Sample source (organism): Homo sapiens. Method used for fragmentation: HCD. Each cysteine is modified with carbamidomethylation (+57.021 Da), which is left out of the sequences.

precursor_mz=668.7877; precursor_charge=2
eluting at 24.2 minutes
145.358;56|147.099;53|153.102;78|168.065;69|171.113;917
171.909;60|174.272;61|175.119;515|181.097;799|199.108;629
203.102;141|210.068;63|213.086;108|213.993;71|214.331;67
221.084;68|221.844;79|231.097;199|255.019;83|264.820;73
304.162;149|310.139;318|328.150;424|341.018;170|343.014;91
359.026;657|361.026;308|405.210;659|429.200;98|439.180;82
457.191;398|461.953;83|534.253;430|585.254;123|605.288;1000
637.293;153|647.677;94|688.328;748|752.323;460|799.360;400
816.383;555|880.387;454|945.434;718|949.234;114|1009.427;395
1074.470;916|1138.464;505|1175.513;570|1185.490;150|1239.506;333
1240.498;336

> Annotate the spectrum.
175.119 y1 +R | 304.162 y2 +E | 405.210 y3 +T | 534.253 y4 +E | 605.288 y5 +A | 752.323 y6 +M(ox) | 880.387 y7 +Q | 1009.427 y8 +E | 1138.464 y9 +E | 1239.506 y10 +T | 199.108 b2 +PT | 328.150 b3 +E | 457.191 b4 +E | 585.254 b5 +Q | 688.328 y6-CH4SO | 816.383 y7-CH4SO | 945.434 y8-CH4SO | 1074.470 y9-CH4SO | 1175.513 y10-CH4SO | 181.097 b2-H2O | 310.139 b3-H2O | 439.180 b4-H2O | 171.113 a2 | 429.200 a4 | 203.102 TE-CO internal | 213.086 TE-H2O internal | 231.097 TE internal

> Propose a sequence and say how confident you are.
PTEEQM(ox)AETER (0.99)

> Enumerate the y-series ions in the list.
y1, y2, y3, y4, y5, y6, y7, y8, y9 and y10.

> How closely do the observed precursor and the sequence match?
Calculated m/z: 668.7879; error: -0.3 ppm.

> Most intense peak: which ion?
Ion: y5. m/z: 605.288. Corresponds to the last 5 residues (AETER), charge 1+.